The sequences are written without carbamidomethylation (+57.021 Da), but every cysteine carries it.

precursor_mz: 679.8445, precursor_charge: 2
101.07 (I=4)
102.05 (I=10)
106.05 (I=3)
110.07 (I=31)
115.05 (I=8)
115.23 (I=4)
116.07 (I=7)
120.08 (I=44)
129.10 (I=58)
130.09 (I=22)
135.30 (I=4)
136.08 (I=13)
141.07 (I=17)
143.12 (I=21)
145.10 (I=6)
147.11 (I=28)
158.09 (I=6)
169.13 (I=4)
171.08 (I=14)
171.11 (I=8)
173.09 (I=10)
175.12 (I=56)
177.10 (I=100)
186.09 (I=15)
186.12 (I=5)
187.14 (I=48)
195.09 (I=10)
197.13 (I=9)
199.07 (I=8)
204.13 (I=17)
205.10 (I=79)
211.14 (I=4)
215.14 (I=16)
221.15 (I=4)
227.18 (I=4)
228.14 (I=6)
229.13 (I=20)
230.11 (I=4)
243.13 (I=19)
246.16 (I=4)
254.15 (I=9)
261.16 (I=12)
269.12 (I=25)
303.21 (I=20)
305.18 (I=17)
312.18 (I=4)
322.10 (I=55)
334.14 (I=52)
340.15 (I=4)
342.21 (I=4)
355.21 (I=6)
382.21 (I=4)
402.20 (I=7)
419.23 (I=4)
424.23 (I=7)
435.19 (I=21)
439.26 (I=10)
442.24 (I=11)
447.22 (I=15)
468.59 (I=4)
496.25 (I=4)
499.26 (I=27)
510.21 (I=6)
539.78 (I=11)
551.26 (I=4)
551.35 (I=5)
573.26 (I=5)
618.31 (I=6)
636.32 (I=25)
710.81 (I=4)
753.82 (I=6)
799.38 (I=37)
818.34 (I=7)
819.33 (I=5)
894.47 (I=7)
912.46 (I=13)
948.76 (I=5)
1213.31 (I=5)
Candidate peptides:
1. GFELLYHGHTGK (prob. 99%)
Modified residues: none; Error: -2.5 ppm; Backbone bonds with an ion: 10 of 11; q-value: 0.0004; Protein: DNA-directed RNA polymerase subunit beta (I6ZVJ0)
Annotation: 147.11 y1 +K | 204.13 y2 +G | 305.18 y3 +T | 442.24 y4 +H | 499.26 y5 +G | 636.32 y6 +H | 799.38 y7 +Y | 912.46 y8 +L | 205.10 b2 +GF | 334.14 b3 +E | 447.22 b4 +L | 129.10 y1-H2O | 130.09 y1-NH3 | 186.12 y2-H2O | 424.23 y4-H2O | 618.31 y6-H2O | 894.47 y8-H2O | 177.10 a2 | 419.23 a4 | 195.09 internal HG | 215.14 internal EL-CO | 227.18 internal LL | 243.13 internal EL | 102.05 Imm-E | 110.07 Imm-H | 120.08 Imm-F | 136.08 Imm-Y

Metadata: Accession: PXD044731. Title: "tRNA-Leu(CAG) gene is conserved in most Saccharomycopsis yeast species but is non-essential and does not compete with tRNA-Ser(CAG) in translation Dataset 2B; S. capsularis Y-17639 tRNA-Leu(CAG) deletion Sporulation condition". The specimen is from Saccharomycopsis capsularis. For digestion, trypsin was used. The mass spectrometer was Q Exactive. Fragment peaks have been charge-reduced to 1+ wherever their charge could be determined.